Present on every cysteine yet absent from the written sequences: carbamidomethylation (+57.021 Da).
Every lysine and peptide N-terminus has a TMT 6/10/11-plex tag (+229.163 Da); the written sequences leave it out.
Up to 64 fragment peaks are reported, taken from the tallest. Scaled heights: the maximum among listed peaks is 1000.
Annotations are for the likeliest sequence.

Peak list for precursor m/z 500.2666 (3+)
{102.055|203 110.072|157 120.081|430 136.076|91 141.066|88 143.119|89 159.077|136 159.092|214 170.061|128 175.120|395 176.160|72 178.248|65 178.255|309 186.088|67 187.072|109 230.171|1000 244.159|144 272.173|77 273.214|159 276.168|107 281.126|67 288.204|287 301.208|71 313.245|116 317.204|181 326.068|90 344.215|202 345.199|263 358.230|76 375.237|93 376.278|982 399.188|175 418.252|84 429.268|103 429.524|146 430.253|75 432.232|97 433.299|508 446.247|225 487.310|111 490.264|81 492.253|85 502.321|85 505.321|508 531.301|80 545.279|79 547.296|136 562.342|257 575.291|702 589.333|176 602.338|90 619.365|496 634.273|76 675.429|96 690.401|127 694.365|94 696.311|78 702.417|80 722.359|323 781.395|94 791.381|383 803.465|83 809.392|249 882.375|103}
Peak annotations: [(102.055, "immonium E"), (120.081, "immonium F"), (141.066, "internal SA-H2O"), (159.077, "internal SA"), (186.088, "internal AGG"), (187.072, "internal GE"), (230.171, "intact tag"), (244.159, "y2-H2O^2"), (317.204, "b1"), (376.278, "y1"), (418.252, "a2"), (446.247, "b2"), (487.310, "y2-H2O"), (505.321, "y2"), (547.296, "a3"), (562.342, "y3"), (575.291, "b3"), (602.338, "y4-NH3"), (619.365, "y4"), (690.401, "y5"), (694.365, "a4"), (722.359, "b4"), (781.395, "a5"), (791.381, "b5-H2O"), (809.392, "b5")]
Best hit: SEEFSAGGEK
Reliability: 0.99
Mods: only the fixed ones | Error: +4.2 ppm | Share of listed intensity explained: 58% | Bond coverage: 9 of 9 | Protein match: Ferric uptake regulator, Fur family (Dhaf_3001, B8FYV1) | Species: Desulfitobacterium hafniense | Observed mass: 1497.778 Da | Order not fixed by the main ion series: none

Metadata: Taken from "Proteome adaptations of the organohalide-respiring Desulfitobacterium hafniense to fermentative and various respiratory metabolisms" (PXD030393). Material from Desulfitobacterium hafniense DCB-2 was analysed. The sample: strain: DCB-2; material: cells; extract: OFF-Gel peptide fraction; fraction: 01. Enzyme: trypsin. The instrument was Orbitrap Fusion Lumos, and the fragmentation method was HCD.